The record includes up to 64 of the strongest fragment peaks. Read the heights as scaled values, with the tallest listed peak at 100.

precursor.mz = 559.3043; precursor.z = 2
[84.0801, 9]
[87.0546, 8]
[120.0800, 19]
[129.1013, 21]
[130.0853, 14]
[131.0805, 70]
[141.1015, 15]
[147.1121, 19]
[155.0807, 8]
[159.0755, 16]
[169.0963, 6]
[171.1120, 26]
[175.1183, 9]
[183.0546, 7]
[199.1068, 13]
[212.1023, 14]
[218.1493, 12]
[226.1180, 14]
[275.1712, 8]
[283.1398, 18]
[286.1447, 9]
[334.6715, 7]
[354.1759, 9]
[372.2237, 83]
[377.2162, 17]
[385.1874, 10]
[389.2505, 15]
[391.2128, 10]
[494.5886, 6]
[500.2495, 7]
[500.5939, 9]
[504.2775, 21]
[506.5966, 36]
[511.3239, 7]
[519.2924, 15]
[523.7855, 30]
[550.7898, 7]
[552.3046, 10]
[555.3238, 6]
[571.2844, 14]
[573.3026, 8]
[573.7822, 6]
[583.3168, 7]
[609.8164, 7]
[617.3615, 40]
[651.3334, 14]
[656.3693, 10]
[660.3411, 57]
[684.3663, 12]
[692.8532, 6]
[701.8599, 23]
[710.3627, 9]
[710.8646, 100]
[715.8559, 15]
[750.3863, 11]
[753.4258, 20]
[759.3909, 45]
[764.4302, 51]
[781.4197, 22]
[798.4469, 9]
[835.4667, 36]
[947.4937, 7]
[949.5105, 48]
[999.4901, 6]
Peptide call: APNAFIDTLR (very strong, 99%)
Modifications: none
Elemental formula: C50H80N14O15
Precursor error: +1.2 ppm
Explained intensity: 34%
Backbone bonds with an ion: 8 of 9
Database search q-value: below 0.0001
From protein: CBS domain-containing protein cbscbspb3 (KIW84_051893, A0A9D4WL89)
Precursor neutral mass: 1116.594 Da
Marked peaks:
175.1183  y1
389.2505  y3
504.2775  y4
617.3615  y5
764.4302  y6
835.4667  y7
949.5105  y8
523.7855  y9(2+)
169.0963  b2
283.1398  b3
354.1759  b4
372.2237  y3-NH3
141.1015  a2
550.7898  parent-NH3(2+)
87.0546  imm. N
120.0800  imm. F

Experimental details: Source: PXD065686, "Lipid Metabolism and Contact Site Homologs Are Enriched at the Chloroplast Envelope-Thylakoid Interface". The analysed material came from Lathyrus oleraceus. Recorded for this sample: material: chloroplast membrane fraction; extract: sucrose gradient membrane fraction, in-gel tryptic digest. The peptides come from proteins digested with trypsin. The measurements were made on Orbitrap Eclipse.